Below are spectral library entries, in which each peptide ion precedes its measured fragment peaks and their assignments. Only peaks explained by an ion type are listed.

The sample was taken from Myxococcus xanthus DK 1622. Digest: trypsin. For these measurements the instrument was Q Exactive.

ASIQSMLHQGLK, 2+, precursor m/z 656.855
-----
* 101.071|376 = Imm-Q
* 104.053|169 = Imm-M
* 110.072|360 = Imm-H
* 129.102|285 = y_1-H2O
* 130.086|166 = y_1-NH3
* 147.113|313 = y_1
* 159.077|235 = b_2
* 219.079|137 = internal SM
* 242.151|364 = internal IQ
* 254.150|528 = b_3-H2O
* 317.219|243 = y_3
* 428.252|136 = y_4-NH3
* 445.276|229 = y_4
* 512.274|293 = y_9-H2O 2+
* 512.768|472 = y_9-NH3 2+
* 577.822|155 = y_10 2+
* 582.336|397 = y_5
* 695.413|293 = y_6
* 826.458|273 = y_7
* 913.492|999 = y_8
* 1024.528|408 = y_9-NH3
* 1041.552|371 = y_9
-----
Confidence in the match: 99%

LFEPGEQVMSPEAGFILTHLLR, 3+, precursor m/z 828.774
-----
* 175.119|444 = y_1
* 187.072|167 = internal GE
* 227.102|176 = internal EP
* 231.116|143 = internal VM
* 233.165|999 = a_2
* 261.160|709 = b_2
* 284.126|256 = internal EPG
* 298.139|139 = internal PEA
* 315.130|142 = internal GEQ
* 412.181|420 = internal PGEQ
* 511.250|287 = internal PGEQV
* 538.349|247 = y_4
* 639.395|420 = y_5
* 642.295|191 = internal PGEQVM
* 683.897|460 = y_12 2+
* 699.036|218 = y_19 3+
* 727.413|310 = y_13 2+
* 752.480|582 = y_6
* 792.929|195 = y_14 2+
* 865.563|362 = y_7
* 1012.629|151 = y_8
* 1048.060|414 = y_19 2+
* 1069.662|296 = y_9
* 1140.687|197 = y_10
* 1366.791|496 = y_12
* 1453.825|334 = y_13
* 1584.854|312 = y_14
-----
Confidence in the match: 99%